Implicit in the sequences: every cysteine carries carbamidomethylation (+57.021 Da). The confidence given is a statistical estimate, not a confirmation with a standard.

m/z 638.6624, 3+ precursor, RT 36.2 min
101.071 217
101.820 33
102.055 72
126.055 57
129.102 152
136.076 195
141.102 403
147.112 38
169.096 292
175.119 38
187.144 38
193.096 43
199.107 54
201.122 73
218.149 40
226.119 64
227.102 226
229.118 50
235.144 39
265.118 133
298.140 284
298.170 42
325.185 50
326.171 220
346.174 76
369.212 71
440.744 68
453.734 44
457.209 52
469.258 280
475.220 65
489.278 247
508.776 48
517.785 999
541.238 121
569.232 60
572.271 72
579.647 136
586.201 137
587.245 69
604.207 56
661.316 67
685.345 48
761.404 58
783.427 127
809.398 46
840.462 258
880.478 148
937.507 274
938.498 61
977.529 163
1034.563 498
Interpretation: APASSSQGPPPQGPVSPGPAK (toss-up); alternatively PEPRETRQEPRPEHR (long shot)
Precursor neutral mass: 1912.965 Da
Fragment assignments (top candidate): y1 at 147.112, y2 at 218.149, y5++ at 235.144, y10 at 937.507, y10++ at 469.258, y11 at 1034.563, y11++ at 517.785, b2 at 169.096, y1-H2O at 129.102, y2-NH3 at 201.122, y3-NH3 at 298.170, y11-H2O++ at 508.776, a2 at 141.102, internal PQ at 226.119, Imm-Q at 101.071

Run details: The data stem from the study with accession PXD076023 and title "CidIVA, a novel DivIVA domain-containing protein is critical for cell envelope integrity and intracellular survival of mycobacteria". FLAG immunoprecipitation from cell lysates; reduction with TCEP, alkylation with iodoacetamide, trypsin digestion 16 h at 37 °C, C18 cleanup; LC-MS/MS on Orbitrap, Proteome Discoverer results. Experimental condition: organism: Mycobacterium smegmatis; material: cell lysate immunoprecipitate; treatment: anti-FLAG pull-down; time: 12 h growth. The peptides result from digestion with trypsin. Fragmentation: HCD; instrument: orbitrap.